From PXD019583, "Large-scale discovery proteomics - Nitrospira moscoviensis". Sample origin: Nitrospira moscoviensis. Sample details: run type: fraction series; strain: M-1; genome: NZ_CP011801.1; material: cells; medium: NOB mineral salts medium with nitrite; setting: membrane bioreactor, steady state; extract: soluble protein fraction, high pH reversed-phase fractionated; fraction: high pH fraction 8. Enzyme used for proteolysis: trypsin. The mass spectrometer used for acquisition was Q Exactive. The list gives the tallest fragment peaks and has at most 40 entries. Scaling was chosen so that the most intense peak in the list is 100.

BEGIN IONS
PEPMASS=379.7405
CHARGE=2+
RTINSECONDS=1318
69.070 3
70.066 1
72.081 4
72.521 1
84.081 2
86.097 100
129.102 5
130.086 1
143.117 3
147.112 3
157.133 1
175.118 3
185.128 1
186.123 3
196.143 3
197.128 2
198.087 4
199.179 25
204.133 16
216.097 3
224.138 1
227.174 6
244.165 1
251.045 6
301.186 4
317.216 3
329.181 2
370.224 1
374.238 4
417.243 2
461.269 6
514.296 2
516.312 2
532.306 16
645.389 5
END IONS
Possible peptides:
* ILASGLGK: 0.99
PTMs: none
Calculated mass: 757.4698 Da
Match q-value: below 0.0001
Neutral mass: 757.466 Da
Fragment matches: 84.081: Imm-K-17, 86.097: Imm-L/I, 129.102: y1-18, 130.086: y1-17, 147.112: y1, 157.133: int LA-28, 185.128: int LA, 186.123: y2-18, 198.087: int ASG-18, 199.179: a2, 204.133: y2, 216.097: int ASG, 227.174: b2, 317.216: y3, 329.181: int LASG, 374.238: y4, 461.269: y5, 514.296: y6-18, 532.306: y6, 645.389: y7